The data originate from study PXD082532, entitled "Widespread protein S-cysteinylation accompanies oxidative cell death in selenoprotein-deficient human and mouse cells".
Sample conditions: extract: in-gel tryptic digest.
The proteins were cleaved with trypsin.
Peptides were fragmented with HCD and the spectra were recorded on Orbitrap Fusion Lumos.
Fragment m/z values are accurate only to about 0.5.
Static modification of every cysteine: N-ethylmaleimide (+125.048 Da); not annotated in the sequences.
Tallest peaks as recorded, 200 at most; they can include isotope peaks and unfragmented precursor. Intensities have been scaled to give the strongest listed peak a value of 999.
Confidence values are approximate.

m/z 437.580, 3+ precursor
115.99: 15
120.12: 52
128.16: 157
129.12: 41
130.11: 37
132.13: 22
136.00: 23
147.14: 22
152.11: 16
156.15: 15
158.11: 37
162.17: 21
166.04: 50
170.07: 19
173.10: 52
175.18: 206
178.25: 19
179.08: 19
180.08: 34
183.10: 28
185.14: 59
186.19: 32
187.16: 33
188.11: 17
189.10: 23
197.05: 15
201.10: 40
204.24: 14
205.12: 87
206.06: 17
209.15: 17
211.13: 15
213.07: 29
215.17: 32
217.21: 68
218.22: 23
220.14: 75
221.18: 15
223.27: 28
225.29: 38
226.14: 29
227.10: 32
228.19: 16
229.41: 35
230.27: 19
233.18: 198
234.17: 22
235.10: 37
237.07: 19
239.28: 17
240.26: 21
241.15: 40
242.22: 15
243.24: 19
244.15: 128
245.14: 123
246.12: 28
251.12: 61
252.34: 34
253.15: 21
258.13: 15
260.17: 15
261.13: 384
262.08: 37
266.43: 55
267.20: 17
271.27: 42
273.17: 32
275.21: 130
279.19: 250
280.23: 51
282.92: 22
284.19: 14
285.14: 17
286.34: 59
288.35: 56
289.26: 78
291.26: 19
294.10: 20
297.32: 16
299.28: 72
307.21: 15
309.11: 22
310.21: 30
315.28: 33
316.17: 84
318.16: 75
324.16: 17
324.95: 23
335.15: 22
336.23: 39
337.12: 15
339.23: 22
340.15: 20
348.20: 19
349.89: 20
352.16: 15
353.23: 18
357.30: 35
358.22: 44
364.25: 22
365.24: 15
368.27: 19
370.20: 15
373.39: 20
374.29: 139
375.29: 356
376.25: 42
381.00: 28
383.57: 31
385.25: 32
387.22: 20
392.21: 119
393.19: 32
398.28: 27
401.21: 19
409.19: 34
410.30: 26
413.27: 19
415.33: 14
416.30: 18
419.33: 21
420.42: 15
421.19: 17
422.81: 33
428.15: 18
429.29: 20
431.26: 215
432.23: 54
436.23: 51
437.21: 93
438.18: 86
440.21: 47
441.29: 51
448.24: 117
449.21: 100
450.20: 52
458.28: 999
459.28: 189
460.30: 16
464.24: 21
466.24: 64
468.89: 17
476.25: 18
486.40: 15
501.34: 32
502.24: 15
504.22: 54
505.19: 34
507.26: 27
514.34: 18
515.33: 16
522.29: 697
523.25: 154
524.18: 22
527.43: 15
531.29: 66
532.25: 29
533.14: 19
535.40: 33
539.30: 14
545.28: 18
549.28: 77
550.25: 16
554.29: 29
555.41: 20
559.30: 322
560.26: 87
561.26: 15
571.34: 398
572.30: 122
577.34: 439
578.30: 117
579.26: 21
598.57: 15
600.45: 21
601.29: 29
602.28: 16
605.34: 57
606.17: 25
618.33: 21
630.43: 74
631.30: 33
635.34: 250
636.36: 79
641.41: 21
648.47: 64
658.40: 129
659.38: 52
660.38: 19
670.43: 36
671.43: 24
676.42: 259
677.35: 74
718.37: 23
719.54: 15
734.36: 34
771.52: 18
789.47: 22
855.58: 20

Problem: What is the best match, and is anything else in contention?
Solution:
* VHVNLLLM[Oxidation]EAR (secure, 99%)

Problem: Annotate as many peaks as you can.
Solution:
175.18 → y1
336.23 → b3
375.29 → y3
376.25 → y3 isotope
431.26 → y7++
522.29 → y4
523.25 → y4 isotope
635.34 → y5
636.36 → y5 isotope
676.42 → b6
677.35 → b6 isotope

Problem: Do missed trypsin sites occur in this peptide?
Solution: None present.